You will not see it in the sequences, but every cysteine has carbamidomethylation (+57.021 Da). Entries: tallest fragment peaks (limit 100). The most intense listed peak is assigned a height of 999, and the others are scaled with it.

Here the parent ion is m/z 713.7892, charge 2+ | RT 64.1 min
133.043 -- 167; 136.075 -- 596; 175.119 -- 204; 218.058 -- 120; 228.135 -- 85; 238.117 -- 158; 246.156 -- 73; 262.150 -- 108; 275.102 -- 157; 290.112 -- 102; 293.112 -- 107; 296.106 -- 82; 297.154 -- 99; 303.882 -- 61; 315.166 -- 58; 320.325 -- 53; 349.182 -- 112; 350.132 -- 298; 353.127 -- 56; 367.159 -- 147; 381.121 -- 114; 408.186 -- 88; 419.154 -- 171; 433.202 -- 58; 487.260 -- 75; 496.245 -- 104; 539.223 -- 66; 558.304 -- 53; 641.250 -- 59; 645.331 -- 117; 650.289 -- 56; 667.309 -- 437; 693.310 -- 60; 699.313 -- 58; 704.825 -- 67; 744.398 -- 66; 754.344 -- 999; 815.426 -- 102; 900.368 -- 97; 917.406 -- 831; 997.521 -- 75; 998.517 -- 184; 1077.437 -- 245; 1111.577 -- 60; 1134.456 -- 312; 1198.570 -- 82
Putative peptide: (+42.01)-SYGCYSGNFSSR
Posterior probability: 99%
Modified residues: acetylation on the N-terminus; Chemical formula: C60H83N17O22S; Precursor mass error: +1.3 ppm; Intensity explained: 67%; Bonds covered: 9 of 11; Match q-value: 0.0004; Protein match: Keratin-associated protein (Krtap13-1, Q8K198); Order not fixed by the main ion series: S1-Y2, G7-N8
Peak labels: immonium C(cam) = 133.043, immonium Y = 136.075, y1 = 175.119, internal GC = 218.058, y2 = 262.150, b2-H2O = 275.102, b2 = 293.112, y3 = 349.182, b3 = 350.132, internal YGC = 381.121, y4 = 496.245, y9²⁺ = 539.223, y6-NH3 = 650.289, y6 = 667.309, y7 = 754.344, y8 = 917.406, y9 = 1077.437, y10 = 1134.456

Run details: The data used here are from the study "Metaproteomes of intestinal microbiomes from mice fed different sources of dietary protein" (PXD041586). Sample details: strain: C57BL/6J; material: feces; treatment: 20% casein protein diet. Proteolysis was carried out with trypsin. Spectra from Q Exactive HF, fragmentation method HCD.